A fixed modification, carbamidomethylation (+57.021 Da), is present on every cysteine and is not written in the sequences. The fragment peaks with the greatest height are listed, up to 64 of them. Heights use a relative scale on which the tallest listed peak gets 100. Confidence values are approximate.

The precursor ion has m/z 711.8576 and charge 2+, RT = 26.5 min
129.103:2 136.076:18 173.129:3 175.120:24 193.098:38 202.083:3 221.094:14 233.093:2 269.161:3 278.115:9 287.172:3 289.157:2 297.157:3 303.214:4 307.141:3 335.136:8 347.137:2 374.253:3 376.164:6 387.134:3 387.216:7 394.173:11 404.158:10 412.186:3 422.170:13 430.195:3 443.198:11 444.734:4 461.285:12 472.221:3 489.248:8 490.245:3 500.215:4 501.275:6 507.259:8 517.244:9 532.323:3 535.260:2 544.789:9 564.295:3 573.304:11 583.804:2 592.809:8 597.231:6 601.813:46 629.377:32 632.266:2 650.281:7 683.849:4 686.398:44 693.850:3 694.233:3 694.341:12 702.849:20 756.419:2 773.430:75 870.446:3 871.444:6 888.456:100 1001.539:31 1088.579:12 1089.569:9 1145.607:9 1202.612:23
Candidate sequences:
1. GYGGSIDSGPASAKR (prob. 99%)
Modified residues: none; Elemental formula: C59H95N19O22; Monoisotopic mass: 1421.6899 Da; Cleavages seen: 13 of 14; Protein: Disintegrin and metalloproteinase domain-containing protein 21 (ADAM21, Q9UKJ8); Neutral mass: 1421.701 Da; Order taken from the database: G1-Y2
Interpreted peaks: 136.076 imm. Y; 175.120 y1; 193.098 a2; 202.083 int(GGS); 221.094 b2; 269.161 int(SAK-H2O); 278.115 b3; 287.172 int(SAK); 303.214 y2; 307.141 a4; 335.136 b4; 374.253 y3; 387.216 y8++; 394.173 a5; 404.158 b5-H2O; 422.170 b5; 444.734 y9++; 461.285 y4; 501.275 y10++; 517.244 b6-H2O; 532.323 y5; 544.789 y11++; 564.295 y12-H2O++; 573.304 y12++; 592.809 y13-H2O++; 601.813 y13++; 629.377 y6; 632.266 b7-H2O; 650.281 b7; 686.398 y7; 702.849 p-H2O++; 773.430 y8; 870.446 y9-H2O; 888.456 y9; 1001.539 y10; 1088.579 y11; 1145.607 y12; 1202.612 y13

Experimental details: Sample origin: Homo sapiens. Protein digestion was performed with trypsin. Tandem mass spectra were obtained by HCD.